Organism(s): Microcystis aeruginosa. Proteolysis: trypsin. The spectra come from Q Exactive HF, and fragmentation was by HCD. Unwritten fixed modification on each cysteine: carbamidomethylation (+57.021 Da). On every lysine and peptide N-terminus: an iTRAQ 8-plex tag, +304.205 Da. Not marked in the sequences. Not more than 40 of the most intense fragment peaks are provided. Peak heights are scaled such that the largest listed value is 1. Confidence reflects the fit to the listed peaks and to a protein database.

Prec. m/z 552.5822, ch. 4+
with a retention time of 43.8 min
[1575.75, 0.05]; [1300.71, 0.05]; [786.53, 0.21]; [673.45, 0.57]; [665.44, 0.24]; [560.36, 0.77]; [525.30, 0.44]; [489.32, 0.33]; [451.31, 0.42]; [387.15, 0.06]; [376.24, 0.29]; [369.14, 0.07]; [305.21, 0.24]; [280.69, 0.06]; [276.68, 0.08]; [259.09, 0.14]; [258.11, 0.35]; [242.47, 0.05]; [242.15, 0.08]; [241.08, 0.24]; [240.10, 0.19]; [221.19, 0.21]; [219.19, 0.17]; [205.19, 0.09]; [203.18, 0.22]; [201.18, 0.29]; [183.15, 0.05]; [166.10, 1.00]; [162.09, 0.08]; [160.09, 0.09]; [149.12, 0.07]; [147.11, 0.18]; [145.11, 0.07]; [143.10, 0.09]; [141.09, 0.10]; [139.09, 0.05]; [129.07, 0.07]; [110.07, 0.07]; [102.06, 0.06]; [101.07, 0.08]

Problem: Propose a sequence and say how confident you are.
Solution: ALAILQEEQEIITK
Chance of being right: 99%

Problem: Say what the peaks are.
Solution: b3 = 560.36, b4 = 673.45, y1 = 451.31, b2 = 489.32, b1 = 376.24, y3 = 665.44, whole tag = 305.21, b5 = 786.53, immonium Q = 101.07, y2++ = 276.68, b9 = 1300.71

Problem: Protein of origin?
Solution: ATP synthase F0 subunit B (MAE_06805, B3DF87), residues 78 to 91.

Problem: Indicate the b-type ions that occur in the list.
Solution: b1, b2, b3, b4, b5 and b9.